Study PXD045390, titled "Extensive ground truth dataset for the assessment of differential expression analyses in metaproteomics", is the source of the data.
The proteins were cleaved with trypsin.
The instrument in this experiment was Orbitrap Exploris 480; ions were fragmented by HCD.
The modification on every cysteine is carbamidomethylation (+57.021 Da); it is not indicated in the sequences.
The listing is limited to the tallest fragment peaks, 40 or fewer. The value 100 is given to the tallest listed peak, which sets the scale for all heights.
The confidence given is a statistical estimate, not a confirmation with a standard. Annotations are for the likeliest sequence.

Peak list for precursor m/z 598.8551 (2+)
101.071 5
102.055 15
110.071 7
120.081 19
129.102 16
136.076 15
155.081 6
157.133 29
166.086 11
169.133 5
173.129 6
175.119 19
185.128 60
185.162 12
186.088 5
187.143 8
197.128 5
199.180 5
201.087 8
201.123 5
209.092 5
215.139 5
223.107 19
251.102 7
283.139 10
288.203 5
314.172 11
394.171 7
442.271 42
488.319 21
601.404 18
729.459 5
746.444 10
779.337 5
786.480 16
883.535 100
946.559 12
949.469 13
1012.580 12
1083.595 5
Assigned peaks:
175.119 → y1 +R
288.203 → y2 +L
488.319 → y4 +SL
601.404 → y5 +L
729.459 → y6 +Q
786.480 → y7 +G
883.535 → y8 +P
442.271 → y8++
1012.580 → y9 +E
185.128 → b2 +LA
314.172 → b3 +E
157.133 → a2
155.081 → internal PG
173.129 → internal LS-CO
186.088 → internal GQ
201.087 → internal AE
201.123 → internal LS
283.139 → internal PGQ
101.071 → imm. Q
102.055 → imm. E
Call: LAEPGQLSLLR, 0.99
PTMs: none
Molecular formula: C53H93N15O16
Calculated mass: 1195.6925 Da
Mass error: +2.7 ppm
Share of listed intensity explained: 68%
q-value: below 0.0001
Order taken from the database: L1-A2, S8-L9